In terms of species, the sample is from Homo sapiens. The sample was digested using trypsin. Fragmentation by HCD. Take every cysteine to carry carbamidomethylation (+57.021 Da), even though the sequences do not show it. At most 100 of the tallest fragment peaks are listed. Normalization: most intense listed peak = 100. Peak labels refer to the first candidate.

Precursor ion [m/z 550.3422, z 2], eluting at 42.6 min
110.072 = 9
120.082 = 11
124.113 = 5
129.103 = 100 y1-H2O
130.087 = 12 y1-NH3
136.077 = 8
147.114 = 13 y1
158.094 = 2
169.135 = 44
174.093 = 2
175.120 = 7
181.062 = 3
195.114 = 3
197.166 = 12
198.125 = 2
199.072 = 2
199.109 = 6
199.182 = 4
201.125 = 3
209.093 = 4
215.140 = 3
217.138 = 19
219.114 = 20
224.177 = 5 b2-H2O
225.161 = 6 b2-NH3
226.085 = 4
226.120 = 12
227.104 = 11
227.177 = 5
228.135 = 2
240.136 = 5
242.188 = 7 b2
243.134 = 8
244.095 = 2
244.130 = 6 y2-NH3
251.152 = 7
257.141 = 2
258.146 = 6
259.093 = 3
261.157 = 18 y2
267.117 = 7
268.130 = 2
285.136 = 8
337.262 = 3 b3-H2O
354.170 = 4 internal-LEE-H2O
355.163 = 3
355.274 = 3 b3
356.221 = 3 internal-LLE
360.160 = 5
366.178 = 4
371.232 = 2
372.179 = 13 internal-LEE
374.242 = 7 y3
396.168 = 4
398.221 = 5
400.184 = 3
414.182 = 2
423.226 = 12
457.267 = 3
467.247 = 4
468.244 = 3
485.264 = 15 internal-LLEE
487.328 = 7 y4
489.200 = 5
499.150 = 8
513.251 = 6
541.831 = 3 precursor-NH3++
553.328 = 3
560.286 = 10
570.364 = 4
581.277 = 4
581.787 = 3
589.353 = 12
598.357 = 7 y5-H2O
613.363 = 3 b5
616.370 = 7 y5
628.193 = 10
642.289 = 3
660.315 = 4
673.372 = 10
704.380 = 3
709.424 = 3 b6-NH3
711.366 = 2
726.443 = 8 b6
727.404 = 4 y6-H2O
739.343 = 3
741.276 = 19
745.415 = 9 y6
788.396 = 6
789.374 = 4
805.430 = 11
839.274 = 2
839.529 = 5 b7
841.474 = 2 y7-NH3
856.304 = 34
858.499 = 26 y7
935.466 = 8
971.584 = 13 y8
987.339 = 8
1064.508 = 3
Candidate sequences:
1. KLLEELLNK, probability 99%
Calculated monoisotopic mass: 1098.6649 Da; Error: +4.5 ppm; Intensity explained: 39%; Bonds covered: 8 of 8; Protein: Exocyst complex component 2 (EXOC2, Q96KP1); Location: 894-902; Taxon: Homo sapiens; Neutral mass: 1098.670 Da